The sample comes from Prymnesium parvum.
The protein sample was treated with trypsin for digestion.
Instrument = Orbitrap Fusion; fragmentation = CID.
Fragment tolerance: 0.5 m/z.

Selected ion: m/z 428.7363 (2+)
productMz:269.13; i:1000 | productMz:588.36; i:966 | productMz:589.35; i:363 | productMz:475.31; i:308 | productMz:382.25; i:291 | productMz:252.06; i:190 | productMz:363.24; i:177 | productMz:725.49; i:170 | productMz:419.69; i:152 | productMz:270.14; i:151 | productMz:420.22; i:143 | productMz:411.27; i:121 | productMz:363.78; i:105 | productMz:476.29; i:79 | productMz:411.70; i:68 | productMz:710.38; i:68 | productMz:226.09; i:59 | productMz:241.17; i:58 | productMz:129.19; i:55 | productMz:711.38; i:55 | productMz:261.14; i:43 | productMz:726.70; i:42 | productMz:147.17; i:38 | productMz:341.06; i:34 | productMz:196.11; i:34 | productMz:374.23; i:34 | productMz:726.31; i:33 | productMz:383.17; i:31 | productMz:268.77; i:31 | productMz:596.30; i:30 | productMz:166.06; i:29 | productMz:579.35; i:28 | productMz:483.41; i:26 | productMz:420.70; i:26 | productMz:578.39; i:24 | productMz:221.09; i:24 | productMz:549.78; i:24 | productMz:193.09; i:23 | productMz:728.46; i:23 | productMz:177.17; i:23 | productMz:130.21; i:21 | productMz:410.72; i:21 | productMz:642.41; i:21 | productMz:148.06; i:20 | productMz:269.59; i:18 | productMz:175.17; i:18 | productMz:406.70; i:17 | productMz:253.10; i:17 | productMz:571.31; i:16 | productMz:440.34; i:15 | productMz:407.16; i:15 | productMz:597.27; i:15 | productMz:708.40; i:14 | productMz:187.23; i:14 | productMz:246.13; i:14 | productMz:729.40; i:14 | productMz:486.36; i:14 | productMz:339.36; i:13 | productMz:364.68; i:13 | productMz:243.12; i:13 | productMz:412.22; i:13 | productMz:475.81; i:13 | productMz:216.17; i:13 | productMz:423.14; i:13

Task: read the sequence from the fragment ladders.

For the precursor at m/z 428.7363 in charge state 2+, the neutral mass is 855.458 Da.

Here is the y series, read from the C-terminus and starting from water plus a proton (19.018):
y1 147.17: +128.15 = K/Q
y2 261.14: +113.97 = N
y3 374.23: +113.09 = L/I
y4 475.31: +101.08 = T
y5 588.36: +113.05 = L/I
y6 725.49: +137.13 = H
MH+ exceeds the last y ion by 130.98, corresponding to M

The b series is read from the N-terminus and starts from a proton (1.007):
b2 269.13: +268.12 = possibly H + M (order not shown)
b3 382.25: +113.12 = L/I
b4 483.41: +101.16 = T
b5 596.30: +112.89 = L/I
b6 710.38: +114.08 = N
(MH+ - H2O) less the final b ion: 128.07 = K/Q

So the match is MHITLNK, and its mass works out to 855.464 Da. The steps do not tell L from I or K from Q, so the letters chosen there are not shown by the ladders.

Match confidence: 99%
Ion assignments: y1-H2O (129.19) | y1 (147.17) | a2 (241.17) | b2-NH3 (252.06) | y2 (261.14) | b2 (269.13) | y6++ (363.24) | y3 (374.23) | b3 (382.25) | b3 isotope (383.17) | prec-H2O++ (419.69) | y4 (475.31) | b4 (483.41) | b5-H2O (578.39) | y5 (588.36) | y5 isotope (589.35) | b5 (596.30) | b5 isotope (597.27) | b6 (710.38) | y6 (725.49) | y6 isotope (726.31)